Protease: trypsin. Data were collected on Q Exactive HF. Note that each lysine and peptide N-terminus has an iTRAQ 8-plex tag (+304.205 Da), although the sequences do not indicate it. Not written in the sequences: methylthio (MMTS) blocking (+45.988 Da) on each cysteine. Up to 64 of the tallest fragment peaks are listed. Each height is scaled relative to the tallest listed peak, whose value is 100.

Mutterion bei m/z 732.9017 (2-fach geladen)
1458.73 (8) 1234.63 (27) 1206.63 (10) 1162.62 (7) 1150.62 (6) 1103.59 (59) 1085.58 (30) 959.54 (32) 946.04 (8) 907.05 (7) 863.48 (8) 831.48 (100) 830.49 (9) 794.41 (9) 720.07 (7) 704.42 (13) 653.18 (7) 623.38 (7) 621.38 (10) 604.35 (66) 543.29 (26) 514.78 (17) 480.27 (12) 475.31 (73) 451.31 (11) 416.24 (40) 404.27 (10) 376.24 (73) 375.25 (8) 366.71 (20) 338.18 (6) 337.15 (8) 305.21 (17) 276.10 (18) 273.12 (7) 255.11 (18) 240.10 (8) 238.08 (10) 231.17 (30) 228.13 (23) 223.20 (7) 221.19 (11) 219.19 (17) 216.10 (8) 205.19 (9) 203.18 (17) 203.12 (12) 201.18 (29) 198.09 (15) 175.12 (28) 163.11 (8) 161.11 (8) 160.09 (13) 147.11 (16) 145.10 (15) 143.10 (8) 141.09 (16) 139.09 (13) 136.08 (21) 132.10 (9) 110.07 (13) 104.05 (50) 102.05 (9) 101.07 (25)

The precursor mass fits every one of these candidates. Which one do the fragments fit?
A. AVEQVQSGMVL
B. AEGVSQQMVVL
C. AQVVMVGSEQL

A, which is AVEQVQSGMVL. In terms of matched b and y ions, the counts are 9 for A, 4 for B and 2 for C.

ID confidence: 99%
Peak identities: 831.48 = b5, 376.24 = b1, 475.31 = b2, 604.35 = b3, 1103.59 = b8, 104.05 = immonium M, 959.54 = b6, 231.17 = y2, 1085.58 = b8-H2O, 1234.63 = b9, 101.07 = immonium Q, 228.13 = int(QV), 276.10 = int(SGM), 255.11 = int(QSG-H2O), 198.09 = int(QS-H2O), 1206.63 = a9, 102.05 = immonium E, 132.10 = y1, 216.10 = int(QS), 273.12 = int(QSG)